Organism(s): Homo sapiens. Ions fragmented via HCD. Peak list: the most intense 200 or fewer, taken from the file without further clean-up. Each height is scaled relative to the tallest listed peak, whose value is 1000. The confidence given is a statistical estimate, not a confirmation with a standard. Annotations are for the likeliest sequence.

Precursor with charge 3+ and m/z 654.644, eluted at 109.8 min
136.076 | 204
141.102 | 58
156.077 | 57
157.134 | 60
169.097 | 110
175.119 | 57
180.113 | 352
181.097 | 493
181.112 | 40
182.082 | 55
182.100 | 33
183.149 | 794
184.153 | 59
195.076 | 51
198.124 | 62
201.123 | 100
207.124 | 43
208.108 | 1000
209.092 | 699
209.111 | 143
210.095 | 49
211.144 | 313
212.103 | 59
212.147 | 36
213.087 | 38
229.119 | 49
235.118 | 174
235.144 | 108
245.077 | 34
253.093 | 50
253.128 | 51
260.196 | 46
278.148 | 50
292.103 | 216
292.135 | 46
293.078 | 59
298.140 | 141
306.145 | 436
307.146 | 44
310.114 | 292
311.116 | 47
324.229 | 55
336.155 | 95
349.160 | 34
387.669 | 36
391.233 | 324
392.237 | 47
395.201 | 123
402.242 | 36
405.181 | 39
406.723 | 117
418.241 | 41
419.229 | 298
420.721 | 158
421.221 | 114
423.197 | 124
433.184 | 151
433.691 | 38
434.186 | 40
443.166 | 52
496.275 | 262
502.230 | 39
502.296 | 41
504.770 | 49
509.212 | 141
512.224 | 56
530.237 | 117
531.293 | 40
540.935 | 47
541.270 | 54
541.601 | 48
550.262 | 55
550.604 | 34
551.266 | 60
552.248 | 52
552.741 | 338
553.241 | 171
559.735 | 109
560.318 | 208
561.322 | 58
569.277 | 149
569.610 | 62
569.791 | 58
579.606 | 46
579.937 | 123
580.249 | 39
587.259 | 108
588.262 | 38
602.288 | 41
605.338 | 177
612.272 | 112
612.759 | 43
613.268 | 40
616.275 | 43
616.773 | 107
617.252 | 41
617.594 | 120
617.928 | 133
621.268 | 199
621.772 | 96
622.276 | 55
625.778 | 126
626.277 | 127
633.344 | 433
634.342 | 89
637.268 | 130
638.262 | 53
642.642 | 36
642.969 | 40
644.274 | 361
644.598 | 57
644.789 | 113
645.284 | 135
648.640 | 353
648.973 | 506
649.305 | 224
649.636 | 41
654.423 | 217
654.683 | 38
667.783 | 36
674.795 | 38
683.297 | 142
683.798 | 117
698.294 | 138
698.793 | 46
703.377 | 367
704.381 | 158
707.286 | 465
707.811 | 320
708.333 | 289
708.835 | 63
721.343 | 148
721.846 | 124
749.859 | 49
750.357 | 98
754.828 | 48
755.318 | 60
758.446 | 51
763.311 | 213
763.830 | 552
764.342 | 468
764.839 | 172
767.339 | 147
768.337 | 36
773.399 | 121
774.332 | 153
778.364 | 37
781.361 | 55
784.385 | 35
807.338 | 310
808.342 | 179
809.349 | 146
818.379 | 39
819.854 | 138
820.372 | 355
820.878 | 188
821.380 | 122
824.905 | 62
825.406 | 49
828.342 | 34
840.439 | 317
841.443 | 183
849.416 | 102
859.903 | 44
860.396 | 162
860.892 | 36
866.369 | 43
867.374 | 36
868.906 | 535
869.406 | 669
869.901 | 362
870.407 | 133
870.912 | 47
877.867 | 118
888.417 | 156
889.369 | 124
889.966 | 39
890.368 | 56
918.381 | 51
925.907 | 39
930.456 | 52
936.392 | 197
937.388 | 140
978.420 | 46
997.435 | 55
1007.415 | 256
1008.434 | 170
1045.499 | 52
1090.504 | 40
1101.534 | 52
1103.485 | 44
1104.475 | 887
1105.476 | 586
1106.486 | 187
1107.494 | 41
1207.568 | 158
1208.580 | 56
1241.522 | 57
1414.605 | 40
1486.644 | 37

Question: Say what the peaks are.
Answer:
y1+ 182.08
y4+ 433.18
y5+ 530.24
y6+ 587.26
y7+ 644.27
y8+ 807.34
y9+ 936.39
y10+ 1007.42
y11+ 1104.48
y11++ 552.74
y12+ 1241.52
y12++ 621.27
y14++ 707.29
y15++ 763.83
y16++ 820.37
y17++ 868.91
y17+++ 579.61
y9-H2O+ 918.38
y12-H2O++ 612.27
y14-H2O++ 698.29
y15-H2O++ 754.83
y17-H2O++ 859.90
b2-H2O+ 208.11
b2-NH3+ 209.09
b3-NH3+ 306.15
b4-H2O+ 418.24
b4-NH3+ 419.23
b7-H2O+ 703.38
b8-H2O+ 840.44
b8-H2O++ 420.72
b10-H2O++ 504.77
b11-H2O++ 569.28
b11-NH3++ 569.79
b14-NH3++ 708.33
b16-H2O++ 824.91
a2+ 198.12
p-H2O+++ 648.64
p-NH3+++ 648.97
internal PA-CO 141.10
internal PA 169.10
internal PL-CO 183.15
internal HP-CO 207.12
internal PL 211.14
internal GGP 212.10
internal HP 235.12
internal DH 253.09
internal PAE 298.14
internal GDH 310.11
internal PLL 324.23
internal GGPH 349.16
internal LGDH 423.20
internal PLLGD 496.28
immonium Y 136.08
internal PL-CO M+1 184.15
b2-H2O+ M+1 209.11
b2-NH3+ M+1 210.10
internal PL M+1 212.15
b3-NH3+ M+1 307.15
internal GDH M+1 311.12
b8-H2O++ M+1 421.22
y4+ M+1 434.19
y11++ M+1 553.24
y6+ M+1 588.26
y12++ M+1 621.77
y12++ M+2 622.28
p-NH3+++ M+1 649.31
p-NH3+++ M+2 649.64
y14-H2O++ M+1 698.79
b7-H2O+ M+1 704.38
b14-NH3++ M+1 708.84
y8+ M+1 808.34
y8+ M+2 809.35
y16++ M+1 820.88
y16++ M+2 821.38
b16-H2O++ M+1 825.41
b8-H2O+ M+1 841.44
y17++ M+1 869.41
y17++ M+2 869.90
y17++ M+3 870.41
y9+ M+1 937.39
y11+ M+1 1105.48
y11+ M+2 1106.49
y11+ M+3 1107.49

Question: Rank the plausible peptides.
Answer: QPPLLGDHPAEYGGPHGGY
Certainty: 99%
Alternatives: nothing close